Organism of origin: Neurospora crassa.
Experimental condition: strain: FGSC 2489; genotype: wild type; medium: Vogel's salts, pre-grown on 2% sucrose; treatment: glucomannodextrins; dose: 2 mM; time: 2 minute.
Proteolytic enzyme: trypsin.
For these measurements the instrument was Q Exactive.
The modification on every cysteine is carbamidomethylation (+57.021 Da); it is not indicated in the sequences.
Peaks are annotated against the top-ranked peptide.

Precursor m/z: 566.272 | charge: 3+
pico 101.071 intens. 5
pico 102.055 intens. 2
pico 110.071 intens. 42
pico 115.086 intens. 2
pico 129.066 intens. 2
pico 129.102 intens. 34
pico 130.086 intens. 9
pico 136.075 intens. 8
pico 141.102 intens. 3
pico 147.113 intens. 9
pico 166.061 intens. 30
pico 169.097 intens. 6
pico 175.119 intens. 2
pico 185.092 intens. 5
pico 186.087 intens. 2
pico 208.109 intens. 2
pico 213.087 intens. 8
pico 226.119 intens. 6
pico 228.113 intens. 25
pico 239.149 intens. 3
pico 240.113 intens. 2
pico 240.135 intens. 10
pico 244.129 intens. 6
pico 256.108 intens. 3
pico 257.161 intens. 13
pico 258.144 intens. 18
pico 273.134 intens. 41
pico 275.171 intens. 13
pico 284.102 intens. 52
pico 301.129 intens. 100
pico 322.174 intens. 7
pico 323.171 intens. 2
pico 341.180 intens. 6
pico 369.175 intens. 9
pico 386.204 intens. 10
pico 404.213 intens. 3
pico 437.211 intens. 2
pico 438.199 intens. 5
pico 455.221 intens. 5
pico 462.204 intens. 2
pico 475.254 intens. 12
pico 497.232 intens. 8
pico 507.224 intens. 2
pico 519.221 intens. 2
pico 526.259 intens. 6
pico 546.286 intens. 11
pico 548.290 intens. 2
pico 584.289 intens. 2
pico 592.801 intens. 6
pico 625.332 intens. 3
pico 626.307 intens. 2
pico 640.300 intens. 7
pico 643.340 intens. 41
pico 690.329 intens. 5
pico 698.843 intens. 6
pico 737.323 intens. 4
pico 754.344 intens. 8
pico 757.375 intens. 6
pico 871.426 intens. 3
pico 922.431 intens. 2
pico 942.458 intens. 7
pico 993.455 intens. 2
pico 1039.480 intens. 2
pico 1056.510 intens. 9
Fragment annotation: 147.113 -> y1, 275.171 -> y2, 404.213 -> y3, 475.254 -> y4, 546.286 -> y5, 643.340 -> y6, 322.174 -> y6(2+), 757.375 -> y7, 871.426 -> y8, 942.458 -> y9, 1056.510 -> y10, 592.801 -> y11(2+), 698.843 -> y13(2+), 301.129 -> b2, 129.102 -> y1-18, 130.086 -> y1-17, 257.161 -> y2-18, 258.144 -> y2-17, 386.204 -> y3-18, 625.332 -> y6-18, 626.307 -> y6-17, 1039.480 -> y10-17, 584.289 -> y11-17(2+), 690.329 -> y13-17(2+), 369.175 -> b6-18(2+), 462.204 -> b8-17(2+), 519.221 -> b9-17(2+), 273.134 -> a2, 141.102 -> int PA-28, 169.097 -> int PA, 185.092 -> int PD-28, 186.087 -> int NA, 213.087 -> int PD, 240.135 -> int PAA, 244.129 -> int DK, 341.180 -> int PDK, 455.221 -> int PDKN, 497.232 -> int PAAEQ, 526.259 -> int PDKNA, 640.300 -> int PDKNAN, 101.071 -> Imm-Q, 102.055 -> Imm-E, 110.071 -> Imm-H, 136.075 -> Imm-Y
Top candidate: YHPDKNANNPAAEQK (very strong)
Monoisotopic mass: 1695.7965 Da | Backbone bonds with an ion: 12 of 14 | Organism: Neurospora crassa | Order taken from the database: Y1-H2, P3-D4